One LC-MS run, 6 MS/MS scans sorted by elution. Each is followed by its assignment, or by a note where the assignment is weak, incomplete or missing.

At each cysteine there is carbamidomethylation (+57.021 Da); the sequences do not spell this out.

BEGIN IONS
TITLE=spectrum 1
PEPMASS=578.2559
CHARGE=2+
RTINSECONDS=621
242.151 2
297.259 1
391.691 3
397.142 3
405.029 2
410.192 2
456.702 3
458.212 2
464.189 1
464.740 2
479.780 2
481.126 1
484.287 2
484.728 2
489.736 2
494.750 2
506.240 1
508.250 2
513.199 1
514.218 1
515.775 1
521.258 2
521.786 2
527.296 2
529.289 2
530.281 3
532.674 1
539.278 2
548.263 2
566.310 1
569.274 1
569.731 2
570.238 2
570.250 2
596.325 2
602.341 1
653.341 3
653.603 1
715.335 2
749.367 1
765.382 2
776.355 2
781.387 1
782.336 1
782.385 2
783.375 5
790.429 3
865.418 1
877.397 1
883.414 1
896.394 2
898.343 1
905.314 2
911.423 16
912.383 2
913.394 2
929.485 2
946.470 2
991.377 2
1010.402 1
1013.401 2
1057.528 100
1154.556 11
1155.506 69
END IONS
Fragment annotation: 242.15 -> b(3), 391.69 -> b(8)-98^2, 514.22 -> y(8)^2, 527.30 -> b(5), 566.31 -> b(6)-18, 569.73 -> precursor-17^2, 570.24 -> precursor-17^2 iso1, 653.34 -> b(7)-98, 782.39 -> b(8)-98, 911.42 -> b(9)-98, 929.49 -> y(8)-98, 991.38 -> b(9)-18, 1010.40 -> y(8)-17, 1155.51 -> precursor
Candidate: AGLREGS[Phospho]EEK - very likely, 90%
Modifications: phosphorylation on S7; Source protein: Band 4.1-like protein 1 (EPB41L1, Q9H4G0); Taxon: Homo sapiens; Order not fixed by the main ion series: A1-G2, R4-E5, G6-K10

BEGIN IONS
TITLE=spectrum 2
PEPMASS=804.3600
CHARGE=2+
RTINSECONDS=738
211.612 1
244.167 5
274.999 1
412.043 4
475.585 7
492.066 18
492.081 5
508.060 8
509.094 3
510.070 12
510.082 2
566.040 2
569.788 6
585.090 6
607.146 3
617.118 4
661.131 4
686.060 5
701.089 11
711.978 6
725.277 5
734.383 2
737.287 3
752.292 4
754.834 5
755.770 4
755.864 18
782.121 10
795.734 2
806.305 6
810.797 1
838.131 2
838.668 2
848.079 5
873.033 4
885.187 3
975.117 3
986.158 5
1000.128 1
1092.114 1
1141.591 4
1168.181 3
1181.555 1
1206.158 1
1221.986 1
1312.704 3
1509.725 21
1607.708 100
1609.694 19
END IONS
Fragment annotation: none
Candidate: unknown

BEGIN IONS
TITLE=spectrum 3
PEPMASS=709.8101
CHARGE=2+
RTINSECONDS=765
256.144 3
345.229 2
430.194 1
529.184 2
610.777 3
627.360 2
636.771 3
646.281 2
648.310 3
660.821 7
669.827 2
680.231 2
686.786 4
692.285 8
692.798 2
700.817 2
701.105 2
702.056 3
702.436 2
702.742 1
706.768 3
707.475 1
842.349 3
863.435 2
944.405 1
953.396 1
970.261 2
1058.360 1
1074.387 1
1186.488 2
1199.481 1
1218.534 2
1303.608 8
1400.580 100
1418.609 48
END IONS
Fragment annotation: none
Candidate: no confident match

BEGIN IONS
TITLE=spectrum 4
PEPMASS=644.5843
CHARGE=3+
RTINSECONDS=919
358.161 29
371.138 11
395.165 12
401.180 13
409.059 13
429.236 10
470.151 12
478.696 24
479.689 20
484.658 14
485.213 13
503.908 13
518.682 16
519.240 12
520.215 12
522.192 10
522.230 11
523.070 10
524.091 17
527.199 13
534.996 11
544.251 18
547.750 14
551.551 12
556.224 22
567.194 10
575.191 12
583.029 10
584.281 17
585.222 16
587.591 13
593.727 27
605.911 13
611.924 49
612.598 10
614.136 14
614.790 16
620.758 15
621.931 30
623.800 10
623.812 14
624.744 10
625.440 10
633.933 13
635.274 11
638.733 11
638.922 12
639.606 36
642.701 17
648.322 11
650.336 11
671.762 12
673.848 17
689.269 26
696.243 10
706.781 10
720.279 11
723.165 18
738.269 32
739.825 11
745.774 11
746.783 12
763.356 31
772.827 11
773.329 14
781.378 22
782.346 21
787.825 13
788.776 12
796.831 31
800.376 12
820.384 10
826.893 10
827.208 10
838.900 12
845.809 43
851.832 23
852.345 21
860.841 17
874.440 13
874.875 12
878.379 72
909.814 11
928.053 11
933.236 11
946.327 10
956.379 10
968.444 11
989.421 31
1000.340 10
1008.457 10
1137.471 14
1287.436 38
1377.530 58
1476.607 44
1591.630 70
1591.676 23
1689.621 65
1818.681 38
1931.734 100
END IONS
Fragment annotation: none
Candidate: not identified

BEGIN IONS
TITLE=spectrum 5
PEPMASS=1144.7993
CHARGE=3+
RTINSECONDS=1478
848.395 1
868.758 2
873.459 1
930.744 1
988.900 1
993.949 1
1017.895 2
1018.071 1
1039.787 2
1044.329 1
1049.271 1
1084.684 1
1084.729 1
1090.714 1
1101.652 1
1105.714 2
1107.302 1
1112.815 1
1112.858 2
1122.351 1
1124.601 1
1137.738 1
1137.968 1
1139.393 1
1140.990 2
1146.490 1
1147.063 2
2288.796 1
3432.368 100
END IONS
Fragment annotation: none
Candidate: no peptide assigned

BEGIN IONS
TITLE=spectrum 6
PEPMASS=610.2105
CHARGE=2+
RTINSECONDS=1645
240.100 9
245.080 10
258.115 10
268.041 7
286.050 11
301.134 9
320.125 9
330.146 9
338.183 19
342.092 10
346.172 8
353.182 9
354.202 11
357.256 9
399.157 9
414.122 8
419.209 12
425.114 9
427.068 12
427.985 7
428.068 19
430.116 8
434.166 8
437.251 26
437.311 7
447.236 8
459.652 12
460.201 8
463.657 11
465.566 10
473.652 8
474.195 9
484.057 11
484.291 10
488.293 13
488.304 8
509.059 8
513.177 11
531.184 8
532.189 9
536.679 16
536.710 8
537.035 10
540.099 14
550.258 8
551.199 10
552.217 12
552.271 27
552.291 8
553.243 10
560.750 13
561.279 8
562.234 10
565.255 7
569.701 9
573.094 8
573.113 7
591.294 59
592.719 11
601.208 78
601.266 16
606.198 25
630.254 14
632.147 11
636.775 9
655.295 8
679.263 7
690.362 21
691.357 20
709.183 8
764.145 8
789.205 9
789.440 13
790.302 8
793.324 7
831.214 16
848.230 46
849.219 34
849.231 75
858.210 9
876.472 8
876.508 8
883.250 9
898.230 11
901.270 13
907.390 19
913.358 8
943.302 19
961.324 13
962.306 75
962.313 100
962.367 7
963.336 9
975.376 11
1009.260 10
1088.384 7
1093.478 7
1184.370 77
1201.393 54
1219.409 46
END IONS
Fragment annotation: none
Candidate: no reliable match

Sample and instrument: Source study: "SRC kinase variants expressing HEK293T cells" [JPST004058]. This one is from Homo sapiens. Recorded for this sample: strain: HEK293T; material: cell lysate; extract: TiO2 phosphopeptide enrichment. Enzyme: trypsin.